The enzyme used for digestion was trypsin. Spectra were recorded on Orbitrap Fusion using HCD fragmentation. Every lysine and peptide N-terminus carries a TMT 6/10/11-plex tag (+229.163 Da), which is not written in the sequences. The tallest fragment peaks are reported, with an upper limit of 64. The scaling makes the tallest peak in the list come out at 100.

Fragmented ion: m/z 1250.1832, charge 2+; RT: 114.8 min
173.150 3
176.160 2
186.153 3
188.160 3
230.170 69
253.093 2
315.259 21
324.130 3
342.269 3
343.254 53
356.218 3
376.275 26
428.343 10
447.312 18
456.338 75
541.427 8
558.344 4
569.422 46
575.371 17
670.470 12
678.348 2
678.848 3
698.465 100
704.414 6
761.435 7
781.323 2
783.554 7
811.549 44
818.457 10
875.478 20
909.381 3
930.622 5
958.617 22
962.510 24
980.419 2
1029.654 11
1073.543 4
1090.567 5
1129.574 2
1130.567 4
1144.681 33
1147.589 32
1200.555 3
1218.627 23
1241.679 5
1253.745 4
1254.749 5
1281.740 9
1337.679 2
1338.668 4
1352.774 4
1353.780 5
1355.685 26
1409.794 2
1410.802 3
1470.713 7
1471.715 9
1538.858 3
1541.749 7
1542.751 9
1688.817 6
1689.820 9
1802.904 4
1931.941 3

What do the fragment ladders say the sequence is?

The precursor's neutral mass is 2498.352 Da, given m/z 1250.1832 and charge 2+.

Starting from water plus a proton (19.018), the y series reads from the C-terminus:
y1 376.275: +357.257 = K(+229.16)
y2 447.312: +71.037 = A
y3 575.371: +128.059 = Q
y4 704.414: +129.043 = E
y5 761.435: +57.021 = G
y6 818.457: +57.022 = G
y7 875.478: +57.021 = G
y8 962.510: +87.032 = S
y9 1090.567: +128.057 = Q
y10 1147.589: +57.022 = G
y11 1218.627: +71.038 = A
y12 1355.685: +137.058 = H
y13 1470.713: +115.028 = D
y14 1541.749: +71.036 = A
y15 1688.817: +147.068 = F
Step from the last y ion to MH+: 810.54 = an unassigned stretch

In the b series, reading runs from the N-terminus and begins at a proton (1.007):
b1 343.254: +342.247 = L/I with the terminal +229.16
b2 456.338: +113.084 = L/I
b3 569.422: +113.084 = L/I
b4 698.465: +129.043 = E
b5 811.549: +113.084 = L/I
b6 958.617: +147.068 = F
b7 1029.654: +71.037 = A
b8 1144.681: +115.027 = D
b9 1281.740: +137.059 = H
b10 1352.774: +71.034 = A
b11 1409.794: +57.020 = G

The matched sequence, LLIEIFADHAGQSGGGEQAK, has a theoretical mass of 2498.353 Da. Caveat: nothing in these steps tells L from I.

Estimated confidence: very high, 99%
Peak assignments:
intact tag: 230.170
internal DH: 253.093
a1: 315.259
internal ADH: 324.130
b1: 343.254
internal LIE: 356.218
y1: 376.275
a2: 428.343
y2: 447.312
b2: 456.338
a3: 541.427
y3-17: 558.344
b3: 569.422
y3: 575.371
a4: 670.470
y12^2+: 678.348
y12^2+ isotope: 678.848
b4: 698.465
y4: 704.414
y5: 761.435
a5: 783.554
b5: 811.549
y6: 818.457
y7: 875.478
a6: 930.622
b6: 958.617
y8: 962.510
b7: 1029.654
y9-17: 1073.543
y9: 1090.567
y10-18: 1129.574
y10-17: 1130.567
b8: 1144.681
y10: 1147.589
y11: 1218.627
prec-17^2+: 1241.679
a9: 1253.745
a9 isotope: 1254.749
b9: 1281.740
y12-18: 1337.679
y12-17: 1338.668
b10: 1352.774
b10 isotope: 1353.780
y12: 1355.685
b11: 1409.794
b11 isotope: 1410.802
y13: 1470.713
y13 isotope: 1471.715
y14: 1541.749
y14 isotope: 1542.751
y15: 1688.817
y15 isotope: 1689.820